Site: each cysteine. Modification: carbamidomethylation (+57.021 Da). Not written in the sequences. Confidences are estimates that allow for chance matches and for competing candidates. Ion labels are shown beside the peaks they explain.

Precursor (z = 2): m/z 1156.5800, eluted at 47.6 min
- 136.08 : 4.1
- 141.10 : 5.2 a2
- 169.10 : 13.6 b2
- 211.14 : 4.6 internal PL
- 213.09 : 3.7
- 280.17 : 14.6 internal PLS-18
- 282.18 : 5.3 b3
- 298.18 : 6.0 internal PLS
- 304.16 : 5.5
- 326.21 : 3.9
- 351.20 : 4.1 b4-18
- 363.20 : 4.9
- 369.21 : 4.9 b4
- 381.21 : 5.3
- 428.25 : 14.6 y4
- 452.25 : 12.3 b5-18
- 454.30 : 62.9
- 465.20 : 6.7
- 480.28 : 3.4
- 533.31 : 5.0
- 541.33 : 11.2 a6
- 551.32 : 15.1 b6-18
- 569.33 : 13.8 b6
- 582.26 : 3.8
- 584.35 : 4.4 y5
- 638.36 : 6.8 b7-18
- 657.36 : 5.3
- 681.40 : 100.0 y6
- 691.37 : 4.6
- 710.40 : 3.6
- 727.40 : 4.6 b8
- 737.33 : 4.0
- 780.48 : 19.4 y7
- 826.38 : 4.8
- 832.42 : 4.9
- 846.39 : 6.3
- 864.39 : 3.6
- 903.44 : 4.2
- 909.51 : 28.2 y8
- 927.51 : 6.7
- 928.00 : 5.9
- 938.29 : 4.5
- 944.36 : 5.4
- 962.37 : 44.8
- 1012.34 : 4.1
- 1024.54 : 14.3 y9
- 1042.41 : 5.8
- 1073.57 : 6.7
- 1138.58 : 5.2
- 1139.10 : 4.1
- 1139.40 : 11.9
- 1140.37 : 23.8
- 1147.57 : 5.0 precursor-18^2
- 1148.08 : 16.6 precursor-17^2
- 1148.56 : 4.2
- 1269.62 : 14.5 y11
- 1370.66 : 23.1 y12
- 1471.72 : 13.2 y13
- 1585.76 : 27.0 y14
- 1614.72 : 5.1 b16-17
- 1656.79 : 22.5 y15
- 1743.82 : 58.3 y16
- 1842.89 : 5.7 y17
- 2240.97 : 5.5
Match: APLSTVSANTTNMDEVPRPQAL
Estimated confidence: 99%
Formula: C97H162N28O35S
Calculated mass: 2311.1478 Da
Precursor error: -1.0 ppm
Share of listed intensity explained: 63%
Cleavages seen: 16 of 21
Protein: Low density lipoprotein receptor adapter protein 1 (LDLRAP1, Q5SW96)
Protein positions: 221-242
Protein's organism: Homo sapiens

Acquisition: The origin of the sample is Homo sapiens. Fragmentation type: HCD.